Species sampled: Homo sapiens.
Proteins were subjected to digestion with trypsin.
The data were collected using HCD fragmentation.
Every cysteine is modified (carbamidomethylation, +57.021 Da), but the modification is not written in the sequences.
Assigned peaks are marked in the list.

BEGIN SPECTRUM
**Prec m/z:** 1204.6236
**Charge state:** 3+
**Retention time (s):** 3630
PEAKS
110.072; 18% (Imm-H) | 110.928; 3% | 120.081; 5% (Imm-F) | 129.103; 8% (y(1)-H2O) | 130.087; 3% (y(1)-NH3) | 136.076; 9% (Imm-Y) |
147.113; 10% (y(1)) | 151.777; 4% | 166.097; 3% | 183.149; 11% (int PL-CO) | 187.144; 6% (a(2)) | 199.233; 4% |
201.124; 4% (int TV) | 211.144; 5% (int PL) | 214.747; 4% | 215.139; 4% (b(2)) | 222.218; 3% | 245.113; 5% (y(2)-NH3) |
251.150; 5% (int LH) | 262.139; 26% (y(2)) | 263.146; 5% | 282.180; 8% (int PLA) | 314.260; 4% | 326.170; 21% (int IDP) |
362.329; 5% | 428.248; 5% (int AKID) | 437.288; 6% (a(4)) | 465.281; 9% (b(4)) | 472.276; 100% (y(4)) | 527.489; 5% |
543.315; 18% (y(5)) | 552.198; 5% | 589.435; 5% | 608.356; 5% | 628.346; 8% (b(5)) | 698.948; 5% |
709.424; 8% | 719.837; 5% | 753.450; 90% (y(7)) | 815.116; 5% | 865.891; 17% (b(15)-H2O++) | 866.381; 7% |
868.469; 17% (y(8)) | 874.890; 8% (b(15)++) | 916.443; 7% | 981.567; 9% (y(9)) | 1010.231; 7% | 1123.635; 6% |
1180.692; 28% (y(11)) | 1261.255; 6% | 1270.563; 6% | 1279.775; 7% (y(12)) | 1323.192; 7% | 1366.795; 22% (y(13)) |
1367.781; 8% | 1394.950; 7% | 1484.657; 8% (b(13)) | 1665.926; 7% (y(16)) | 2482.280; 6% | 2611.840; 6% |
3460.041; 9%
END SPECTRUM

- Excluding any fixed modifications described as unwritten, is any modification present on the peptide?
  Yes. To be listed: oxidation on M6.

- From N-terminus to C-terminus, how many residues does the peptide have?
  33 amino acid residues.

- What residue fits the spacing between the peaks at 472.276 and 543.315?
  The distance between the peaks is 71.039, which fits the residue mass of alanine (A), 71.037.

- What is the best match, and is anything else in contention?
  TILHYM(ox)GTSTFSEYTVVADISVAKIDPLAPLDK (confidence 0.99)

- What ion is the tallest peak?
  m/z 472.276 is labelled y(4), which refers to the last 4 residues (PLDK), charge 1+.

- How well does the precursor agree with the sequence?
  Theoretical m/z = 1204.6233, thus error = +0.3 ppm.